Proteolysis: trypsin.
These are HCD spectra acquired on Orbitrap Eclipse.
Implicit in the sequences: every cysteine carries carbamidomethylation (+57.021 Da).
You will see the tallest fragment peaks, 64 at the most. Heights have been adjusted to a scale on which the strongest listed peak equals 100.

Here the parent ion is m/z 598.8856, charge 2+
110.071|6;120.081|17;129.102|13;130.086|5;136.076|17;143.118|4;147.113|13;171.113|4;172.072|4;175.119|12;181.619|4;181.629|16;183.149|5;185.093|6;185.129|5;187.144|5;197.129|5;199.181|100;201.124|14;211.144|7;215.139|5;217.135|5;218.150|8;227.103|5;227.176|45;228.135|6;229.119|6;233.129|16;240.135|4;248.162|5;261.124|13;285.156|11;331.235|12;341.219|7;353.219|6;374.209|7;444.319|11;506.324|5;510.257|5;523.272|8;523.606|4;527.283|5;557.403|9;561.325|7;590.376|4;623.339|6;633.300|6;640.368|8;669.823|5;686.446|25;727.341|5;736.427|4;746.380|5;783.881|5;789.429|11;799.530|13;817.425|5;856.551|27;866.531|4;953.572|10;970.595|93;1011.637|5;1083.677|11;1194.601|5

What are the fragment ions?
y1 = 147.113, y2 = 218.150, y3 = 331.235, y4 = 444.319, y5 = 557.403, y6 = 686.446, y7 = 799.530, y8 = 856.551, y9 = 970.595, y10 = 1083.677, b2 = 227.176, b3 = 341.219, b6 = 640.368, b8 = 866.531, y1-H2O = 129.102, y1-NH3 = 130.086, y2-NH3 = 201.124, y9-NH3 = 953.572, b6-NH3 = 623.339, b7-NH3 = 736.427, a2 = 199.181, parent-NH3^2 = 590.376, int GL-CO = 143.118, int GL = 171.113, int NG = 172.072, int LA = 185.129, int LN = 228.135, int LNG = 285.156

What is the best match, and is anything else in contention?
LLNGLEILLAK (firm)

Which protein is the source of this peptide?
Midasin (Mdn1, A0A9J7FJL6), residues 3766 to 3776; it is shared, with other genes numbering 1.